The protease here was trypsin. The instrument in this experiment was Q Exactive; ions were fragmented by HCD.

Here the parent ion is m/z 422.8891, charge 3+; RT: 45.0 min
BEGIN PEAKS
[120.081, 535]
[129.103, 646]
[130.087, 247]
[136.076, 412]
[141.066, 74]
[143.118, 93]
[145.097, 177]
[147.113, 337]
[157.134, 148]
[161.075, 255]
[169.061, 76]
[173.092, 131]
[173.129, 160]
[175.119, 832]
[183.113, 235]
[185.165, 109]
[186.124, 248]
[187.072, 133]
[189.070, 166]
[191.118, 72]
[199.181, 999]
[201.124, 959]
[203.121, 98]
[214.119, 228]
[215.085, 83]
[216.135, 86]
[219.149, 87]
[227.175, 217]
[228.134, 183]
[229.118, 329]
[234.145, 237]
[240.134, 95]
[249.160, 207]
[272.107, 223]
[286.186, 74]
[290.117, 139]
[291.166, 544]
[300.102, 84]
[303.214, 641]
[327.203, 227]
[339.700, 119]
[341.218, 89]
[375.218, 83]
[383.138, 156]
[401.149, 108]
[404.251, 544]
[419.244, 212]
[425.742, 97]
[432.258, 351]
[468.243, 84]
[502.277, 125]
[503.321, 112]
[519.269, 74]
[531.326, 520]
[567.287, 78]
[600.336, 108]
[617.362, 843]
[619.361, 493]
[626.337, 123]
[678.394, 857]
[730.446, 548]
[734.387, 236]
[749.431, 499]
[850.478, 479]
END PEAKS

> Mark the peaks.
175.12: y1
303.21: y2
432.26: y3
531.33: y4
678.39: y5
339.70: y5^2
749.43: y6
375.22: y6^2
850.48: y7
425.74: y7^2
229.12: b2
286.19: y2-NH3
201.12: a2
272.11: int(GMT-H2O)
290.12: int(GMT)
120.08: immonium F

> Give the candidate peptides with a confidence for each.
VEGMTAFVEKR (very high, 99%)